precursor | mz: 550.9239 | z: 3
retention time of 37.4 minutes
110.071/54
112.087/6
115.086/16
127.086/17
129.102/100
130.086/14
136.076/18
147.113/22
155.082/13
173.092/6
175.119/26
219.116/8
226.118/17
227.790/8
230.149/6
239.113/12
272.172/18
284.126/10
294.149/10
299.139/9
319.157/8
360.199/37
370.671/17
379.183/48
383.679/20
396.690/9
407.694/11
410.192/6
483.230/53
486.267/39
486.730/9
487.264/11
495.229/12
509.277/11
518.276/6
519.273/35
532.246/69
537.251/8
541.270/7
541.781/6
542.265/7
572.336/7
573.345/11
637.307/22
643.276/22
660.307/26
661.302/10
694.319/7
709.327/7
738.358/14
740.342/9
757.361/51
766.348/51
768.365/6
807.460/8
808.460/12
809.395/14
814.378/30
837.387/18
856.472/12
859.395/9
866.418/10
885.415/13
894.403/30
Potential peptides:
* GPRGDPGEAGPQGDQGR (99%)
Mods: none
Molecular formula: C65H103N25O26
Calculated monoisotopic mass: 1649.7506 Da
Error: -0.4 ppm
Explained intensity: 54%
Bonds covered: 10 of 16
Source protein: Collagen alpha-1(VI) chain (Col6a1, Q04857)
Protein positions: 439-455
Precursor neutral mass: 1649.750 Da
Peak assignments: 175.119 [y1], 360.199 [y3], 532.246 [y5], 660.307 [y6], 757.361 [y7], 379.183 [y7^2], 814.378 [y8], 407.694 [y8^2], 885.415 [y9], 155.082 [b2], 483.230 [b5], 637.307 [b7], 319.157 [b7^2], 766.348 [b8], 383.679 [b8^2], 837.387 [b9], 894.403 [b10], 643.276 [y6-NH3], 740.342 [y7-NH3], 370.671 [y7-NH3^2], 410.192 [b9-H2O^2], 127.086 [a2], 738.358 [a8], 809.395 [a9], 226.118 [int PQ], 284.126 [int PGE], 112.087 [imm(R-NH3)]

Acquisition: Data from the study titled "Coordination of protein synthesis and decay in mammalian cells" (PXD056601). Sample origin: Mus musculus. Digestion of the proteins employed trypsin. Recorded with HCD fragmentation (instrument: Orbitrap Exploris 480).